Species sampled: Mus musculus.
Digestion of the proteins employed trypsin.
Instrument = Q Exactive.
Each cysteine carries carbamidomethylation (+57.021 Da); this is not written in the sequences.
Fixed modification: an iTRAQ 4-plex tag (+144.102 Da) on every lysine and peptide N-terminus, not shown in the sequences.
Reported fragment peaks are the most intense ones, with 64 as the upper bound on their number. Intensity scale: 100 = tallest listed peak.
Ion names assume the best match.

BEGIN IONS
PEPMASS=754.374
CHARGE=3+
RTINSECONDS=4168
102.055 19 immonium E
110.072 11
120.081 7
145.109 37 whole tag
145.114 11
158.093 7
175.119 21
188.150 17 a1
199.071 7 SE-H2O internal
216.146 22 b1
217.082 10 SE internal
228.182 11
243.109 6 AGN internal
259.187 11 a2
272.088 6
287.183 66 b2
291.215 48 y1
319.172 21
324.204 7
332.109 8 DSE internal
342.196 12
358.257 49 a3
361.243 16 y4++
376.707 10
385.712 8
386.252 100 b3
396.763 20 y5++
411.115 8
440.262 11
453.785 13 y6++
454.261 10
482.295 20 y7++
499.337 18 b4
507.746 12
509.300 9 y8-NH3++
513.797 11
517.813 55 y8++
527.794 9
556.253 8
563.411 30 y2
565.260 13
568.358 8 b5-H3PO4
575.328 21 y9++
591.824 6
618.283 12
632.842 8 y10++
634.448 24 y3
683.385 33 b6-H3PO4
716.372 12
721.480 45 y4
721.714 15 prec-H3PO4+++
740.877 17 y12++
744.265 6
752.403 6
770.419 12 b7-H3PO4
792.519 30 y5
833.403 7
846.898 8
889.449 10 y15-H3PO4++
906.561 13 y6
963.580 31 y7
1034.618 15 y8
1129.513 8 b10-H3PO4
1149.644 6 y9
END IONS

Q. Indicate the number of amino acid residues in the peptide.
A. 18 residues in total.

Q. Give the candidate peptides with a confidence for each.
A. AAVLS(ph)DSEDDAGNASAKK [0.98]

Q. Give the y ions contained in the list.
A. y1, y2, y3, y4, y5, y6, y7, y8, y9, y10 and y12.

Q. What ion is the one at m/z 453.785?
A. Ion y6++ is the peak at m/z 453.785: the last 6 residues (NASAKK), charge 2+.

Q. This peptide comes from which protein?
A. Protein IWS1 homolog (Iws1, Q8C1D8), residues 339 to 356.

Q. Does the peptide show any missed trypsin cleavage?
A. 1 skipped, after K17.